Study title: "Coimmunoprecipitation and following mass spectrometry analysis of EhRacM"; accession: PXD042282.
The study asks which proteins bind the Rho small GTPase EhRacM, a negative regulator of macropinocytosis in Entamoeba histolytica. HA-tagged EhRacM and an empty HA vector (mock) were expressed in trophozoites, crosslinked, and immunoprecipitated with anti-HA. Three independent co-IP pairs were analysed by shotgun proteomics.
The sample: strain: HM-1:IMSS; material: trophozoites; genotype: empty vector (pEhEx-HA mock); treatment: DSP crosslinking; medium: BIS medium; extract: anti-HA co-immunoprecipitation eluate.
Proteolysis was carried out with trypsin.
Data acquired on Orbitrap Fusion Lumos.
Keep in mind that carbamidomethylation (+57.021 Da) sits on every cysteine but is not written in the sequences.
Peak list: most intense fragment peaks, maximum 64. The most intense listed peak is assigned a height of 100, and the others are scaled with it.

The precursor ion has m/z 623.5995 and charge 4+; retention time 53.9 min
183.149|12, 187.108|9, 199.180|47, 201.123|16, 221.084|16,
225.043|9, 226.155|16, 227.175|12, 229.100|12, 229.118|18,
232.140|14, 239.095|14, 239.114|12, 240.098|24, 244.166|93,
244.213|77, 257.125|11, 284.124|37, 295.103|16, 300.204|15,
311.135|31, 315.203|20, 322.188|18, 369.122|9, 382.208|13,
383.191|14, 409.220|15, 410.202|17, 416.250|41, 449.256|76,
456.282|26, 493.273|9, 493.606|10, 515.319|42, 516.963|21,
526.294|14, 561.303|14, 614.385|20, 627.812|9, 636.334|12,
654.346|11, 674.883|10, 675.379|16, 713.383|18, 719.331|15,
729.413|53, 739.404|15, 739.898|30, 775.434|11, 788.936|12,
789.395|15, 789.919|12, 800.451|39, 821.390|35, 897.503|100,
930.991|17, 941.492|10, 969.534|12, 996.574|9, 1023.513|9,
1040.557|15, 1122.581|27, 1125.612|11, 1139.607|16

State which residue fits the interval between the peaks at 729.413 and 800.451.
The two peaks differ by 71.038; this matches alanine (A), residue mass 71.037.

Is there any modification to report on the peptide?
No reportable modification.

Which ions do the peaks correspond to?
y9 at 897.503, y2 at 244.166, y9^2 at 449.256, y7 at 729.413, y5 at 515.319, y4 at 416.250, y8 at 800.451, internal PAD at 284.124, b3-NH3 at 311.135, b14-NH3^2 at 739.898, b11-NH3 at 1122.581, internal VKVE at 456.282, b2-NH3 at 240.098, y6 at 614.385, y3 at 315.203, internal VE at 229.118, b4-NH3 at 410.202, b18-NH3^2 at 930.991, b11 at 1139.607, y2-H2O at 226.155, b13-NH3^2 at 675.379, internal VT at 201.123, b4-H2O at 409.220, b7 at 739.404, b11-H2O^2 at 561.303, internal VPAD at 383.191, b2-H2O at 239.114, b15-H2O^2 at 788.936, y11 at 1125.612, b2 at 257.125, b13-H2O^2 at 674.883, y10 at 996.574, b10-NH3 at 1023.513

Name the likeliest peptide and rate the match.
QQAVKPSTEAVKVEVPADVVTAPK (99%)

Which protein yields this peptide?
40S ribosomal protein S26 (EHI_105180, C4M123), residues 108 to 131.

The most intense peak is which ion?
The ion at m/z 897.503 is y9, corresponding to the last 9 residues (PADVVTAPK), charge 1+.

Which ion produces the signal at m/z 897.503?
The identity of the m/z 897.503 peak is y9: the last 9 residues (PADVVTAPK), charge 1+.

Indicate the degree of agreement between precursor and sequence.
Theory gives m/z 623.5996; the error is then -0.2 ppm.